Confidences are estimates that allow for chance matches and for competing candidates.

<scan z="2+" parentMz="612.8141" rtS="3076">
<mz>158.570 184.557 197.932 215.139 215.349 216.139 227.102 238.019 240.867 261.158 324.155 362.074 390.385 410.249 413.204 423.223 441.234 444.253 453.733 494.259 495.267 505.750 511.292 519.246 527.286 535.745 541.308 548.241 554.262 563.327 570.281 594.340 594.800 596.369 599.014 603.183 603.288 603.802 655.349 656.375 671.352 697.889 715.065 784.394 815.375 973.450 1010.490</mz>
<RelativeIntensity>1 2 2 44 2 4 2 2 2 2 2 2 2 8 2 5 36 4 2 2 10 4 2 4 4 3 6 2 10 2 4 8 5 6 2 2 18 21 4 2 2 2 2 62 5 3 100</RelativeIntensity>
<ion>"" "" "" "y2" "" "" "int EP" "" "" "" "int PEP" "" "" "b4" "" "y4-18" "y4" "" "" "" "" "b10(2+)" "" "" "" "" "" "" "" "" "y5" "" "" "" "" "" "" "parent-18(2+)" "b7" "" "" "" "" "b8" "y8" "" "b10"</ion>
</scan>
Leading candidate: RGPVSGTEPEPV - 0.90
Modified residues: none
Chemical formula: C52H85N15O19
Calculated monoisotopic mass: 1223.6146 Da
Mass error: -0.8 ppm
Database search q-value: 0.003
Measured neutral mass: 1223.614 Da
Residues whose order the peaks leave open: R1-V4, S5-T7, P9-E10, P11-V12

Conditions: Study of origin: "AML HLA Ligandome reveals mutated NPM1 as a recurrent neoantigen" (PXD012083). The sample under study is from Homo sapiens. Conditions of this sample: material: peripheral blood mononuclear cells; clinical group: acute myeloid leukemia; extract: HLA-bound peptides (immunoprecipitation). Prep note: protease digestion skipped. Peptide fragmentation: CID.